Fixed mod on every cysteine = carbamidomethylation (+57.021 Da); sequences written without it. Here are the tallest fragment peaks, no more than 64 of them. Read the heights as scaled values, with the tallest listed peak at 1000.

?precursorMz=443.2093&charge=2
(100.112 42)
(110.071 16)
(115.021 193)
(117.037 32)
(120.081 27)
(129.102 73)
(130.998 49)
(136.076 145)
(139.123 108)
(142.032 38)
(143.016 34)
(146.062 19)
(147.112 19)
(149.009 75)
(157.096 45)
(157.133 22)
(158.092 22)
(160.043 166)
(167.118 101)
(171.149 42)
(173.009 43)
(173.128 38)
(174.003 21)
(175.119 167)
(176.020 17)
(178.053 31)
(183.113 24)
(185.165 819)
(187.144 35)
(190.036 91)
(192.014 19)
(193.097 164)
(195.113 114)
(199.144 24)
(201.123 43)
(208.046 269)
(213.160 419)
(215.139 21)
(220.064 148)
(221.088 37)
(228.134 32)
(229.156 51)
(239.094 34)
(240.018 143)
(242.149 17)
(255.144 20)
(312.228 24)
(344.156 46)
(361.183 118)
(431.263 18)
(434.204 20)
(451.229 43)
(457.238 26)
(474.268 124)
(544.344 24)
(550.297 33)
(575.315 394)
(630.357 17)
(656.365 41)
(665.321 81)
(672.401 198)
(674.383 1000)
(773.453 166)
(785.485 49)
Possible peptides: {"GYDVFER": "high, 90%"}
Chemical formula: C40H56N10O13 | Monoisotopic mass: 884.4028 Da | Precursor mass error: +1.4 ppm | Explained intensity: 11% | Cleavages seen: 4 of 6 | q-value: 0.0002
Peak labels:
(100.112 42) ?
(110.071 16) ?
(115.021 193) ?
(117.037 32) ?
(120.081 27) F immonium
(129.102 73) ?
(130.998 49) ?
(136.076 145) Y immonium
(139.123 108) ?
(142.032 38) ?
(143.016 34) ?
(146.062 19) ?
(147.112 19) ?
(149.009 75) ?
(157.096 45) ?
(157.133 22) ?
(158.092 22) y(1)-NH3
(160.043 166) ?
(167.118 101) ?
(171.149 42) ?
(173.009 43) ?
(173.128 38) ?
(174.003 21) ?
(175.119 167) y(1)
(176.020 17) ?
(178.053 31) ?
(183.113 24) ?
(185.165 819) ?
(187.144 35) ?
(190.036 91) ?
(192.014 19) ?
(193.097 164) a(2)
(195.113 114) ?
(199.144 24) ?
(201.123 43) ?
(208.046 269) ?
(213.160 419) ?
(215.139 21) ?
(220.064 148) ?
(221.088 37) b(2)
(228.134 32) ?
(229.156 51) ?
(239.094 34) ?
(240.018 143) ?
(242.149 17) ?
(255.144 20) ?
(312.228 24) ?
(344.156 46) ?
(361.183 118) ?
(431.263 18) ?
(434.204 20) precursor-H2O²⁺
(451.229 43) y(3)
(457.238 26) ?
(474.268 124) ?
(544.344 24) ?
(550.297 33) y(4)
(575.315 394) ?
(630.357 17) ?
(656.365 41) ?
(665.321 81) y(5)
(672.401 198) ?
(674.383 1000) ?
(773.453 166) ?
(785.485 49) ?

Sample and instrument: The protein sample was treated with trypsin for digestion. What were the spectra measured on? Orbitrap Fusion. Fragment peaks have been charge-reduced to 1+ wherever their charge could be determined.